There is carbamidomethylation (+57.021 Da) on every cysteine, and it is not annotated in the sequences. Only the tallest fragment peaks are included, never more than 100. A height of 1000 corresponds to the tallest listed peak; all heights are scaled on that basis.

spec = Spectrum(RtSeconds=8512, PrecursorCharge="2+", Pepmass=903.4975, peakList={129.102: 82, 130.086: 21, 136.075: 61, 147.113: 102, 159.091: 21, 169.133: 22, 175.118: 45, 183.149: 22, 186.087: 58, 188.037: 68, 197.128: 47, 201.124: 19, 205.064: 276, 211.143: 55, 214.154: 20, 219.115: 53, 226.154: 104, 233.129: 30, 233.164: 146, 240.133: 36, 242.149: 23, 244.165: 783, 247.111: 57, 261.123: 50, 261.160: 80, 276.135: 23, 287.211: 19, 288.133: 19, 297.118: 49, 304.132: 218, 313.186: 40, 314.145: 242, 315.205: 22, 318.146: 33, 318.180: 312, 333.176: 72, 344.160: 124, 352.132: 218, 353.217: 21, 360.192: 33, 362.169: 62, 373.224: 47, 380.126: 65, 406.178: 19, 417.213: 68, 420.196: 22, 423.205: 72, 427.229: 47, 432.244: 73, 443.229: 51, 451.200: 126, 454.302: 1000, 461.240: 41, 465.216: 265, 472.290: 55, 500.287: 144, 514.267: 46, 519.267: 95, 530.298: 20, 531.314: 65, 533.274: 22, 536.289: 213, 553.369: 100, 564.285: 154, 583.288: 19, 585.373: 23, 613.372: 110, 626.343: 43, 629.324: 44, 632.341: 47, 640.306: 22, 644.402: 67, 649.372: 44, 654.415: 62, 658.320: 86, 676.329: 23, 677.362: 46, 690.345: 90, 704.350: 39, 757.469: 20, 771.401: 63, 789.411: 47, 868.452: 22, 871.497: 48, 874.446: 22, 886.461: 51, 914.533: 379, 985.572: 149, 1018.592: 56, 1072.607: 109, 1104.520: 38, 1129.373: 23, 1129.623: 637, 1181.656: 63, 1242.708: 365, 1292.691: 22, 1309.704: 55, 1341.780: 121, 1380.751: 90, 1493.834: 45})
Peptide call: LFGM[Oxidation]VLGSAPYTVPLPK
Match probability: 99%
Modified residues: oxidation on M4
Theoretical neutral mass: 1804.9797 Da
Precursor error: +0.4 ppm
Share of listed intensity explained: 73%
Bond coverage: 13 of 16
Taxon: Mus musculus
Precursor neutral mass: 1804.980 Da
Stretches of unproven order: L1-F2, P10-Y11, P14-L15
Ion assignments: y1-H2O at 129.10; y1-NH3 at 130.09; imm(Y) at 136.08; y1 at 147.11; internal-VP-CO at 169.13; internal-PL-CO at 183.15; internal-VP at 197.13; internal-TV at 201.12; internal-GM[Oxidation] at 205.06; internal-PL at 211.14; internal-M[Oxidation]V-CO at 219.12; y2-H2O at 226.15; internal-PY-CO at 233.13; a2 at 233.16; y2 at 244.17; internal-M[Oxidation]V at 247.11; internal-PY at 261.12; b2 at 261.16; internal-GM[Oxidation]V at 304.13; b3 at 318.18; internal-PYT-H2O at 344.16; internal-FGM[Oxidation] at 352.13; internal-M[Oxidation]VL at 360.19; internal-PYT at 362.17; internal-GM[Oxidation]VL at 417.21; internal-FGM[Oxidation]V at 451.20; y4 at 454.30; internal-PYTV at 461.24; b4 at 465.22; b5-CH4SO at 500.29; a5 at 536.29; y5 at 553.37; b5 at 564.29; b6-CH4SO at 613.37; a6 at 649.37; y6 at 654.42; b6 at 677.36; parent-CH4SO++ at 871.50; b9-H2O at 874.45; y8 at 914.53; y9 at 985.57; y10 at 1072.61; y11 at 1129.62; y12 at 1242.71; y13 at 1341.78

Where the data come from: Source species: Mus musculus. Sample details: strain: Pkd1 flox/flox; Pax8rtTA; TetOCre; material: primary kidney cell culture; extract: anti-Anks3 immunoprecipitate, 75 kDa gel band. The peptides result from digestion with trypsin. The instrument was Q Exactive Plus.